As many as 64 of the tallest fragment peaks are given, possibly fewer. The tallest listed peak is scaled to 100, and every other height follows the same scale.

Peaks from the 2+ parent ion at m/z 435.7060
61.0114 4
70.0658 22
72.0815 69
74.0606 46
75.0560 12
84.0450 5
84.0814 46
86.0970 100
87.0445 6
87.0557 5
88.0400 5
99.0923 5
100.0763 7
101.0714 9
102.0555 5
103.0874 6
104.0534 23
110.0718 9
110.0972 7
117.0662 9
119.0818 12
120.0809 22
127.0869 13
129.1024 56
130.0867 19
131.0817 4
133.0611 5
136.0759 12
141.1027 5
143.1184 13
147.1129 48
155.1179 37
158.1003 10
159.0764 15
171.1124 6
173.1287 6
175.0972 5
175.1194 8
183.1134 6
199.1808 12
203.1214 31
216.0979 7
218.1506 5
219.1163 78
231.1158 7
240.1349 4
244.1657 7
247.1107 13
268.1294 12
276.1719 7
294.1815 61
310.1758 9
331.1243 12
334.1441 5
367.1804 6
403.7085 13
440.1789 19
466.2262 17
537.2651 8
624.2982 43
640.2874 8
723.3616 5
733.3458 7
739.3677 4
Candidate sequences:
1. M(+15.99)VSAGDFK (0.99)
Chemical formula: C37H59N9O13S | Monoisotopic mass: 869.3953 Da | Cleavages seen: 6 of 7 | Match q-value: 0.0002 | Protein: Elongation factor P (efp, B0MDT4) | Location: 1-8 | Species: Anaerostipes caccae | Order not shown by the fragments: G5-D6
Fragment annotation: 72.0815: imm. V, 84.0814: imm. K-17, 88.0400: imm. D, 104.0534: imm. M, 120.0809: imm. F, 129.1024: y1-18, 130.0867: y1-17, 147.1129: y1, 183.1134: b2-64, 216.0979: internal SAG, 219.1163: a2, 247.1107: b2, 276.1719: y2-18, 294.1815: y2, 331.1243: internal SAGD, 334.1441: b3, 403.7085: precursor-64^2, 466.2262: y4, 537.2651: y5, 624.2982: y6, 723.3616: y7

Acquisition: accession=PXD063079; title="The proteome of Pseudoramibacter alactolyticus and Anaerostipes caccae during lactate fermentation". The study's record names Anaerostipes caccae and Pseudoramibacter alactolyticus. The sample: material: cells; time: mid-exponential phase. The digesting enzyme was trypsin. Run on Q Exactive, fragmented with HCD.